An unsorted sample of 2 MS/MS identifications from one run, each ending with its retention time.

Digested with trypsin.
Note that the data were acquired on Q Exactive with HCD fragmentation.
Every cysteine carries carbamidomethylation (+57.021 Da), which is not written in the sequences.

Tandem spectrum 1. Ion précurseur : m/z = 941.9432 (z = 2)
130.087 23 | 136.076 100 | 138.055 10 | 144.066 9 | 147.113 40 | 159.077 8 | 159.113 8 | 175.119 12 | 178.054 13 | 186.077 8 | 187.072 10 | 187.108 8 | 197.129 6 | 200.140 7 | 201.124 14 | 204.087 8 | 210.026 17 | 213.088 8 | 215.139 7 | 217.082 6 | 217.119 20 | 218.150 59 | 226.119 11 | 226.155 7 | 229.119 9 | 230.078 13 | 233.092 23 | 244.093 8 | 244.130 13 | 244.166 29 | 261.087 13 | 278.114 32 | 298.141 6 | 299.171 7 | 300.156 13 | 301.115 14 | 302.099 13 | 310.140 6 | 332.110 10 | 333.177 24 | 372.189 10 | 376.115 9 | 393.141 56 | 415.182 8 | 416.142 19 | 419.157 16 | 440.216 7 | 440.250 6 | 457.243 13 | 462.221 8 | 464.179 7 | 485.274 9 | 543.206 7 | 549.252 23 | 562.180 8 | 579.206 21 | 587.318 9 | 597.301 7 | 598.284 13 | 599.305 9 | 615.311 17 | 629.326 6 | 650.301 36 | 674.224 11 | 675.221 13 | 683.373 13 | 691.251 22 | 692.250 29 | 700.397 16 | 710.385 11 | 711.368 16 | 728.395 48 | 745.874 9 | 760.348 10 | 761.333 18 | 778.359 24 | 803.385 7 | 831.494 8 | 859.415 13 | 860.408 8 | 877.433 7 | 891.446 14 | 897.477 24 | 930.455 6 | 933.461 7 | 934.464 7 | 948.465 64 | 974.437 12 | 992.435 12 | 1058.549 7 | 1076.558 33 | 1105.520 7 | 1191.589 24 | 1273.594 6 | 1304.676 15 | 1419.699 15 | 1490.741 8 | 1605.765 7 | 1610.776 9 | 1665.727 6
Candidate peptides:
#1 YNDADLDKGIQTSEDAK (prob. 0.99)
Peaks accounted for: y1-17 (130.087); imm Y (136.076); y1 (147.113); internal DA-28 (159.077); internal DA (187.072); y2-18 (200.140); y2-17 (201.124); internal SE (217.082); y2 (218.150); internal DL (229.119); internal ND (230.078); internal DK (244.130); b2-17 (261.087); b2 (278.114); internal GIQ (299.171); internal ADL (300.156); internal NDA (301.115); internal DAD (302.099); internal SED (332.110); y3 (333.177); b3-17 (376.115); b3 (393.141); internal DADL (415.182); internal NDAD (416.142); y4 (462.221); b4 (464.179); y5 (549.252); b5-17 (562.180); b5 (579.206); y6 (650.301); y14^2+ (745.874); y7-18 (760.348); y7-17 (761.333); y7 (778.359); y15^2+ (803.385); y16^2+ (860.408); y8 (891.446); y9-18 (930.455); y9 (948.465); b9 (992.435); y10-18 (1058.549); y10 (1076.558); b10 (1105.520); y11 (1191.589); y12 (1304.676); y13 (1419.699); y14 (1490.741); y15 (1605.765); b15 (1665.727)
RT: 61.4 min

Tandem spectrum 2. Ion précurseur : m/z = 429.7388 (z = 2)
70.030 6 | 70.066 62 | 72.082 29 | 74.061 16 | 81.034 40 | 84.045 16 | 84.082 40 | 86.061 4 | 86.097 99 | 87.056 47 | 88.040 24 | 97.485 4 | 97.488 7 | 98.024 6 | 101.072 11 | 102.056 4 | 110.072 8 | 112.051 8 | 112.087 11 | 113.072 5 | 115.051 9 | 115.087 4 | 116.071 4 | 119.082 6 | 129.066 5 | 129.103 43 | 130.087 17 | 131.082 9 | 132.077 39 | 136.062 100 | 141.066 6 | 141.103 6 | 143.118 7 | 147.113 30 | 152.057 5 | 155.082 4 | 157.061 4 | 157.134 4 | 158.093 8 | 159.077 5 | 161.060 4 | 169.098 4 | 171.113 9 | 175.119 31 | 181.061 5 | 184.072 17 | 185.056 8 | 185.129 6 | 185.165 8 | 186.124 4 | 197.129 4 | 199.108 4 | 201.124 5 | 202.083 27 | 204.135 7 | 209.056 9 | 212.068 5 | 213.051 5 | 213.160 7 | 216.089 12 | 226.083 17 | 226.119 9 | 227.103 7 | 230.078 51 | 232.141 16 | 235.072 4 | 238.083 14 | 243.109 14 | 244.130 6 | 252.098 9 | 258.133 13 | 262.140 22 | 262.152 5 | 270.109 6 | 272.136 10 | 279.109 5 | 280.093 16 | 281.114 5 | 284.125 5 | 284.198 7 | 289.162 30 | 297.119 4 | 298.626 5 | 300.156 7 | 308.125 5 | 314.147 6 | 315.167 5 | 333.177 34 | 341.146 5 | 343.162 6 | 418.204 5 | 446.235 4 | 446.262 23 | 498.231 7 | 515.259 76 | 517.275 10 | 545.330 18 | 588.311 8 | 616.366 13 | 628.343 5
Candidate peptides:
#1 NQAVIADK (prob. 0.99)
Peaks accounted for: imm V (72.082); imm Q-17 (84.045); imm K-17 (84.082); imm L/I (86.097); a1 (87.056); imm D (88.040); imm Q (101.072); y1-18 (129.103); y1-17 (130.087); y1 (147.113); b2-17 (226.083); b2 (243.109); y2-18 (244.130); y2 (262.140); internal AVI (284.198); b3-17 (297.119); internal IAD (300.156); b3 (314.147); y3-18 (315.167); y3 (333.177); y4 (446.262); y5 (545.330); y6 (616.366)
RT: 30.6 min